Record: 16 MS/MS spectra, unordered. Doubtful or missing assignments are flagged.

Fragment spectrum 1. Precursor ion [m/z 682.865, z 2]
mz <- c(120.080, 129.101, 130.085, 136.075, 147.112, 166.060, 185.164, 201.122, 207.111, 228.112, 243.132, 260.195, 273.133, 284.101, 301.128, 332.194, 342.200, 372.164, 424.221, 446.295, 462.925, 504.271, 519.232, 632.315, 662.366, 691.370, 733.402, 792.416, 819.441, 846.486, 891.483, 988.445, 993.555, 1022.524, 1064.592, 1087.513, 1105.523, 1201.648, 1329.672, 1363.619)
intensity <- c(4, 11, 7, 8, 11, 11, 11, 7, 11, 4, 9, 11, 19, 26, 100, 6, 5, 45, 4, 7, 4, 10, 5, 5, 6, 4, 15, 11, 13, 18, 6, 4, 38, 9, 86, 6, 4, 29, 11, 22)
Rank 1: YHAFLASESVIK
Estimated probability: 99%
Calculated monoisotopic mass: 1363.7136 Da | Intensity explained: 72%
Explained peaks:
120.080 imm(F)
129.101 y1-H2O
130.085 y1-NH3
136.075 imm(Y)
147.112 y1
260.195 y2
273.133 a2
301.128 b2
332.194 int. AFL
372.164 b3
446.295 y4
519.232 b4
632.315 b5
662.366 y6
733.402 y7
846.486 y8
988.445 b9-H2O
993.555 y9
1064.592 y10
1087.513 b10-H2O
1105.523 b10
1201.648 y11

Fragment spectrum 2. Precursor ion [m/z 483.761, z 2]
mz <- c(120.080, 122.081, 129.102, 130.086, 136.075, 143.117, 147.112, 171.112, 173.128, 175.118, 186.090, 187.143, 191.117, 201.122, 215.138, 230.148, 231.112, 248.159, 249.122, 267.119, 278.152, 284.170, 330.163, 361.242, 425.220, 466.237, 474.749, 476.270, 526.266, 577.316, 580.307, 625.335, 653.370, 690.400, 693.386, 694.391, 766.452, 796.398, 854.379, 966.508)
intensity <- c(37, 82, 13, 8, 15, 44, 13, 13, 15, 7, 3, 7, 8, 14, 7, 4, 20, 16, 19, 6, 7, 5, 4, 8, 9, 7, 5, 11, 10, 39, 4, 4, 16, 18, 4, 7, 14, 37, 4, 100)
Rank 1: GLGNVTFMK
Estimated probability: 90%
Calculated monoisotopic mass: 965.5004 Da | Intensity explained: 45%
Explained peaks:
120.080 imm(F)
129.102 y1-H2O
130.086 y1-NH3
143.117 a2
147.112 y1
171.112 b2
278.152 y2
425.220 y3
474.749 precursor-H2O 2+
526.266 y4
625.335 y5
796.398 y7
966.508 precursor

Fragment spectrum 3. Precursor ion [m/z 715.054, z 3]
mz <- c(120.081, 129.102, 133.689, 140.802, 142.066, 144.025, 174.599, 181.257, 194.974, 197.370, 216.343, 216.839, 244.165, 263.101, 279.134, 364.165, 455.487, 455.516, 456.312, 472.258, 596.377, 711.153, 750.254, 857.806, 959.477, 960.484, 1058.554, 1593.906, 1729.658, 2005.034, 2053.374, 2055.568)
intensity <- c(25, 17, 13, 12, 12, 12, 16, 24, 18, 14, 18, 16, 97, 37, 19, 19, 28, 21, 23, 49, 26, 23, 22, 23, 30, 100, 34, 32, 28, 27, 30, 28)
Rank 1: QAVALIFDQVVSAESLPMPK
Estimated probability: 90%
Calculated monoisotopic mass: 2142.1395 Da | Intensity explained: 31%
Explained peaks:
120.081 imm(F)
129.102 y1-H2O
244.165 y2
472.258 y4
596.377 b6
959.477 y9
1058.554 y10

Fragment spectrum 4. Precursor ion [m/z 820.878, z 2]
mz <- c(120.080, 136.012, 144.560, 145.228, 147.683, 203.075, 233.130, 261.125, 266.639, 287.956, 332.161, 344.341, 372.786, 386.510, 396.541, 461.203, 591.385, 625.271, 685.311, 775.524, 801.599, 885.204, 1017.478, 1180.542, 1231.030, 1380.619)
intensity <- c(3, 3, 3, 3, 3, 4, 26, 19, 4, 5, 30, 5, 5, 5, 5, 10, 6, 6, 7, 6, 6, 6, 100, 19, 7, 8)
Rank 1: M(ox)LAEYPTTAEQDQK
Estimated probability: 90%
Calculated monoisotopic mass: 1639.7400 Da | Intensity explained: 70%
Explained peaks:
233.130 a2
261.125 b2
332.161 b3
461.203 b4
1017.478 y9
1180.542 y10
1380.619 y12

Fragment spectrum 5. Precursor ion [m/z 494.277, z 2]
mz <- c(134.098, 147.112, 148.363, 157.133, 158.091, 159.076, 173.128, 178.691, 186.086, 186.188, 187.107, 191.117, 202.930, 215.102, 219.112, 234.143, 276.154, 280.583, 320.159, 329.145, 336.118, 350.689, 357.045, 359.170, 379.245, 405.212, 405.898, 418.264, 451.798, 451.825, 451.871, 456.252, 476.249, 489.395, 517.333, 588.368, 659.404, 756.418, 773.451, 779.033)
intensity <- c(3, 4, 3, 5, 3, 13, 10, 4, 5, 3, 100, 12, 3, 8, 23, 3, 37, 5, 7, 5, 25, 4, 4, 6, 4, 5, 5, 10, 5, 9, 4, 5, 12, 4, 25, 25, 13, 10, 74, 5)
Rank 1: DVNAAVGTIK
Estimated probability: 99%
Calculated monoisotopic mass: 986.5397 Da | Intensity explained: 58%
Explained peaks:
147.112 y1
158.091 int. NA-CO
159.076 int. GT
186.086 int. NA
187.107 a2
215.102 b2
329.145 b3
418.264 y4
517.333 y5
588.368 y6
659.404 y7
756.418 y8-NH3
773.451 y8

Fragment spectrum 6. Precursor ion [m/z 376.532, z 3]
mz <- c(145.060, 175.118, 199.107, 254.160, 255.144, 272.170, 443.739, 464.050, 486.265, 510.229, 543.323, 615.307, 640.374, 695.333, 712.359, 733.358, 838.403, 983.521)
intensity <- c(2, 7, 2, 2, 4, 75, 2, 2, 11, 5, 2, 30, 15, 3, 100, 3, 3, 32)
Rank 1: GSPETLRDPR
Estimated probability: 90%
Calculated monoisotopic mass: 1126.5731 Da | Intensity explained: 79%
Explained peaks:
145.060 b2
175.118 y1
254.160 y2-H2O
255.144 y2-NH3
272.170 y2
443.739 y7 2+
486.265 int. TLRD
712.359 int. PETLRD
838.403 b8-H2O
983.521 y8

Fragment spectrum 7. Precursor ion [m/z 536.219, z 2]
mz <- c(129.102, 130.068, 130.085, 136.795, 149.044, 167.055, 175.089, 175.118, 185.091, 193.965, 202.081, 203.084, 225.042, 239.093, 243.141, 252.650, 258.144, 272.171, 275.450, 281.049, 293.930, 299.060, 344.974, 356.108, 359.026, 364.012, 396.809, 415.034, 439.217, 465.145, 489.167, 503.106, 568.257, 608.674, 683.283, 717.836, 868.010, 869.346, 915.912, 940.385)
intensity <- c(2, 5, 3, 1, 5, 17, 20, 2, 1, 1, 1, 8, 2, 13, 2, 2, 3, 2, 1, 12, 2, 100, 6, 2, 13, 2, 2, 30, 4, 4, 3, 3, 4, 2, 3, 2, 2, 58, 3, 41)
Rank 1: MAGEDEYEK
Estimated probability: 99%
Calculated monoisotopic mass: 1070.4226 Da | Intensity explained: 37%
Explained peaks:
129.102 y1-H2O
130.085 y1-NH3
175.089 a2
203.084 b2
258.144 y2-H2O
439.217 y3
568.257 y4
683.283 y5
869.346 y7
940.385 y8

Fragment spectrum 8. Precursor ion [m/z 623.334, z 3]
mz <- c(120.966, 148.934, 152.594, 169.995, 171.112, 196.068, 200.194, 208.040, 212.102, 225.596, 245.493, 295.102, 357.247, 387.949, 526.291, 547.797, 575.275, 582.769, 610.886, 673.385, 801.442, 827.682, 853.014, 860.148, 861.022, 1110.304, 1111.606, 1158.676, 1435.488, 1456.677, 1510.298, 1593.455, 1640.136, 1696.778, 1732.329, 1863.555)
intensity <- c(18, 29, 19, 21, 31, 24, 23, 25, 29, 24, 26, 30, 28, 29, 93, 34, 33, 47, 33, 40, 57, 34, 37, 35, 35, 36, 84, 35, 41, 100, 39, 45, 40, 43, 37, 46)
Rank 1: VAASNGSVAPNVQTTNPLK
Estimated probability: 90%
Calculated monoisotopic mass: 1866.9799 Da | Intensity explained: 20%
Explained peaks:
171.112 b2
357.247 y3
547.797 y10-NH3 2+
673.385 y6
801.442 y7
1111.606 y10

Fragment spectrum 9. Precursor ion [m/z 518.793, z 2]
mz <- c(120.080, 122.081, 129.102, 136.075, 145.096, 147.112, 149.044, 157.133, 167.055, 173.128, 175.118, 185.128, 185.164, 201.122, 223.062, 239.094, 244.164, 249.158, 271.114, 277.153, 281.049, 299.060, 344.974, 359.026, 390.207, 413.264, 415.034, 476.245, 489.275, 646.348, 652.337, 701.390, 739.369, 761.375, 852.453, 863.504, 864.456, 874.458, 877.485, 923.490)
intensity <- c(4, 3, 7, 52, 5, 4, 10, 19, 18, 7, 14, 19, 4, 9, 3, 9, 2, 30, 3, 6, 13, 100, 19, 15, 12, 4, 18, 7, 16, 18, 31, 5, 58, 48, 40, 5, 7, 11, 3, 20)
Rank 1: LALSYVSQR
Estimated probability: 99%
Calculated monoisotopic mass: 1035.5713 Da | Intensity explained: 44%
Explained peaks:
136.075 imm(Y)
157.133 a2
173.128 int. LS-CO
175.118 y1
185.128 b2
201.122 int. LS
390.207 y3
489.275 y4
652.337 y5
739.369 y6
852.453 y7
923.490 y8

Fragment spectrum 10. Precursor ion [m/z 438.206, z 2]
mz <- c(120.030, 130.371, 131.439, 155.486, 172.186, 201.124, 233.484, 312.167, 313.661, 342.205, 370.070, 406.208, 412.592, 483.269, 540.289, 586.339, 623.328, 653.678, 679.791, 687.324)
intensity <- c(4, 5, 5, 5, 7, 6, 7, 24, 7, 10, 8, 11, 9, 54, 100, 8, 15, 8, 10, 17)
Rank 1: STM(ox)GPPNR
Estimated probability: 90%
Calculated monoisotopic mass: 874.3967 Da | Intensity explained: 62% | Protein's organism: Arabidopsis thaliana
Explained peaks:
406.208 precursor-CH4SO 2+
483.269 y4
540.289 y5
623.328 y6-CH4SO
687.324 y6

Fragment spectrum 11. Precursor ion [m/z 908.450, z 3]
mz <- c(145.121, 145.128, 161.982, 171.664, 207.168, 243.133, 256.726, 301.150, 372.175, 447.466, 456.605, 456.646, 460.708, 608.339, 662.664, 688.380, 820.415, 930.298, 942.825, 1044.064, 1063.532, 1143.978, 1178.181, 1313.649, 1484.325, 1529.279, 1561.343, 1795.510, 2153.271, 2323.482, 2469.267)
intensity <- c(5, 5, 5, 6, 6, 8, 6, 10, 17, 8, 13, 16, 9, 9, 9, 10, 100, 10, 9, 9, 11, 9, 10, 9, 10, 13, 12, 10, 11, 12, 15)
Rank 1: LEEVTIFHANSNGFTGSVPDFSNLK
Estimated probability: 60%
Explained peaks:
243.133 b2
372.175 b3
608.339 y5
820.415 y7
1063.532 y10

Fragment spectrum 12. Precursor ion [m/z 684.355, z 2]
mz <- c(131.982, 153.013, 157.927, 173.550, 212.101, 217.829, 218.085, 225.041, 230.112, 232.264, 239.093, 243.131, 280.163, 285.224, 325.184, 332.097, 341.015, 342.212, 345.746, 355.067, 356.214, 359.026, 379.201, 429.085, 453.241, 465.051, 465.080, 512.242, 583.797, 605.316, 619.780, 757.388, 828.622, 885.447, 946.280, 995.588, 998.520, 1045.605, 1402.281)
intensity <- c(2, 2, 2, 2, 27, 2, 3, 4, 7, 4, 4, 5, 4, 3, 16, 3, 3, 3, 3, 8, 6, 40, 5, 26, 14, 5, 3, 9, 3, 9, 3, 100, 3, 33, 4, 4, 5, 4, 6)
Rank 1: ASPNIQPANVNSR
Estimated probability: 90%
Calculated monoisotopic mass: 1366.6953 Da | Intensity explained: 47%
Explained peaks:
325.184 int. PNI
379.201 y7 2+
453.241 int. PNIQ
605.316 y11 2+
757.388 y7
885.447 y8
998.520 y9

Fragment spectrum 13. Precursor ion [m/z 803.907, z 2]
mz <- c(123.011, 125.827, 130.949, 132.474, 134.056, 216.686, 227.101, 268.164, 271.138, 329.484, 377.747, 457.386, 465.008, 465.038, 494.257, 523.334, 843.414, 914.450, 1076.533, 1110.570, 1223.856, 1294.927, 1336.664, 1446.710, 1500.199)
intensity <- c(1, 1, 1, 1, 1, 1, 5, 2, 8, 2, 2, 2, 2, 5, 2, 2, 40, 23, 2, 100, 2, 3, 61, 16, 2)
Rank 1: AAQPEPVAPVENAGEK
Estimated probability: 90%
Calculated monoisotopic mass: 1605.7999 Da | Intensity explained: 90%
Explained peaks:
227.101 int. PE
268.164 int. PVA
271.138 b3
494.257 int. PEPVA
843.414 y8
914.450 y9
1110.570 y11
1336.664 y13
1446.710 y14-H2O

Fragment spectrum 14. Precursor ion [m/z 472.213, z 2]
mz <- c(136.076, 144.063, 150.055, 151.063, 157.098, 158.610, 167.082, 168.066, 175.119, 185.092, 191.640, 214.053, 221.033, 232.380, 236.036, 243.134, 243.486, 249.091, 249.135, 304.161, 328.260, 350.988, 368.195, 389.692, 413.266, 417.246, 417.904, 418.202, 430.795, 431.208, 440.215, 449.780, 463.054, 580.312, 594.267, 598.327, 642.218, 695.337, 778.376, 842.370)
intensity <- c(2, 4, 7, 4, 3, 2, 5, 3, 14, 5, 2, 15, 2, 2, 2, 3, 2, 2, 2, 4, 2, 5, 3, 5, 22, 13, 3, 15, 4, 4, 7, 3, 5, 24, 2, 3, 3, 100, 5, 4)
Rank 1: TM(ox)DYLER
Estimated probability: 99%
Calculated monoisotopic mass: 942.4117 Da | Intensity explained: 58%
Explained peaks:
136.076 imm(Y)
175.119 y1
185.092 b2-CH4SO
243.134 int. LE
249.091 b2
304.161 y2
417.246 y3
440.215 precursor-CH4SO 2+
580.312 y4
695.337 y5
778.376 y6-CH4SO
842.370 y6

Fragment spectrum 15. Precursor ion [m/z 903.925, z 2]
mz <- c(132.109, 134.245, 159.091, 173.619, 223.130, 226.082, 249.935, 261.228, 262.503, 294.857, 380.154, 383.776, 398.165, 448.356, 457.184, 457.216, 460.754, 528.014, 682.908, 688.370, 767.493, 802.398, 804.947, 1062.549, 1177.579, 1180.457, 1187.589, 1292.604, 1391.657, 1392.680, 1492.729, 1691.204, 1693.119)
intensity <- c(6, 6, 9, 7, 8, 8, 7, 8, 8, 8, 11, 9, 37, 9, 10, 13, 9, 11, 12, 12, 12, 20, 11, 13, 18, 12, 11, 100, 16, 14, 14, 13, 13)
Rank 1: ENATVDDFIDVIEGNR
Estimated probability: 90%
Calculated monoisotopic mass: 1805.8432 Da | Intensity explained: 50% | Protein's organism: Arabidopsis thaliana
Explained peaks:
226.082 b2-H2O
398.165 b4-H2O
457.216 y4-H2O
802.398 y7
1062.549 y9
1177.579 y10
1292.604 y11
1391.657 y12
1492.729 y13

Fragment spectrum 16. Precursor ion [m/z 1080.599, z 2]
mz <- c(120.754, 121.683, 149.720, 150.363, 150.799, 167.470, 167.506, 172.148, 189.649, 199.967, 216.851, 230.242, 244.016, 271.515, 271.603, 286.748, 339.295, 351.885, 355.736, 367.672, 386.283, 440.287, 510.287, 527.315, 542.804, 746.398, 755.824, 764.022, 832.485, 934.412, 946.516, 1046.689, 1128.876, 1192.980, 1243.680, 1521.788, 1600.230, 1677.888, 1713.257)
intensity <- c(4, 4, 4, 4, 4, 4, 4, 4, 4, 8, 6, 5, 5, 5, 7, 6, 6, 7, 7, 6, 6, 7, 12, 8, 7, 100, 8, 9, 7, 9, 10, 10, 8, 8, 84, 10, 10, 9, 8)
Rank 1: ISLVNLNYPSITVPNLTSSK
Estimated probability: 60%
Explained peaks:
440.287 int. LVNL
510.287 b5-NH3
527.315 b5
746.398 y7
946.516 y9
1243.680 y12

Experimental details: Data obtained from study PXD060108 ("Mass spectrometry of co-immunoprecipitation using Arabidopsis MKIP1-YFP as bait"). Taxonomy: Arabidopsis thaliana. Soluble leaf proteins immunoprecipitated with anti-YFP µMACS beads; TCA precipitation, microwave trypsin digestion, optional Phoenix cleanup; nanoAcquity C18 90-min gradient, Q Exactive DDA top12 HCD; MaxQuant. Digest: trypsin. MS used: Q Exactive. Note that fragments of known charge are reported as if singly charged.